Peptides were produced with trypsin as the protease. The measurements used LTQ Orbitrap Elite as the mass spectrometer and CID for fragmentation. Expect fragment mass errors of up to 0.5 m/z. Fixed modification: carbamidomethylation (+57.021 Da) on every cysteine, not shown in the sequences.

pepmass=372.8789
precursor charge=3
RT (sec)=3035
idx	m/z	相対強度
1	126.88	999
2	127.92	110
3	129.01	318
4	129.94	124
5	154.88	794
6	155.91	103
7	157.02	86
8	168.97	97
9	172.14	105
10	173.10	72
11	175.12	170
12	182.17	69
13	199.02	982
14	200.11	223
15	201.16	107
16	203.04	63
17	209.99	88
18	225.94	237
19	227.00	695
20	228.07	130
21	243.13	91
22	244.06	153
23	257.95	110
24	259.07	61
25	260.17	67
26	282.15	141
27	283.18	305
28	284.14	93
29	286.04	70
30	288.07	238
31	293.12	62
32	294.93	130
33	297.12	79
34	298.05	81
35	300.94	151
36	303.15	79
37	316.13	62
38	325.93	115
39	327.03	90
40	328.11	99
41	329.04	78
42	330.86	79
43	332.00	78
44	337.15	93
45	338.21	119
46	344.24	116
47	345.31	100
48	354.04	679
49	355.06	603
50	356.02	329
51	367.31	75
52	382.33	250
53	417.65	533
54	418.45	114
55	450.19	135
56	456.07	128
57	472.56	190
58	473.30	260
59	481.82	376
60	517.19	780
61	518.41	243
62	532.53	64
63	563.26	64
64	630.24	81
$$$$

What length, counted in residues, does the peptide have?
A total of 10 residues.

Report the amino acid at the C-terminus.
R = arginine.

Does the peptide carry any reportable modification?
No modifications to list.

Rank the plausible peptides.
GPQAAEIFKR
Conf.: almost certain

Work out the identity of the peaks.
{"126.88": "a2", "154.88": "b2", "354.04": "b4 or y9(3+)", "417.65": "y7(2+)", "481.82": "y8(2+)", "283.18": "b3", "382.33": "y6(2+)", "175.12": "y1", "450.19": "y3", "303.15": "y2", "286.04": "y2-17", "563.26": "y4"}

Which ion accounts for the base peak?
You are looking at a2 at m/z 126.88, which corresponds to the first 2 residues (GP), charge 1+, minus CO.